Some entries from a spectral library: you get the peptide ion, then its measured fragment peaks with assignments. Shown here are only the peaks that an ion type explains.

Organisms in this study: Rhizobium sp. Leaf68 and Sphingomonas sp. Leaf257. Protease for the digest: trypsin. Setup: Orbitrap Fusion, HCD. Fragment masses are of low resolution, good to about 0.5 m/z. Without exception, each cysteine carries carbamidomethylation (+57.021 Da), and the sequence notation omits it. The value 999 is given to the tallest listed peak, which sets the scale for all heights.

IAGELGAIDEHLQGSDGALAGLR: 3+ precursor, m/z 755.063
157.10:329 (a2 or y1-H2O)
175.10:71 (y1)
185.15:304 (b2)
242.13:168 (b3)
343.18:159 (a4)
371.16:327 (b4)
416.28:76 (y4)
456.25:79 (a5)
529.44:57 (y5)
647.92:149 (y13++)
657.41:235 (y7)
712.52:106 (y14++)
770.05:152 (y15++)
826.45:94 (y16++)
859.53:76 (y9)
862.10:266 (y17++)
890.65:999 (y18++)
916.56:255 (y10)
917.54:90 (y10 isotope)
947.12:492 (y19++)
1011.75:65 (y20++)
1027.55:70 (y11-NH3)
1040.22:447 (y21++)
1044.59:188 (y11)
1045.56:61 (y11 isotope)
1075.79:175 (y22++)
Probability: 99%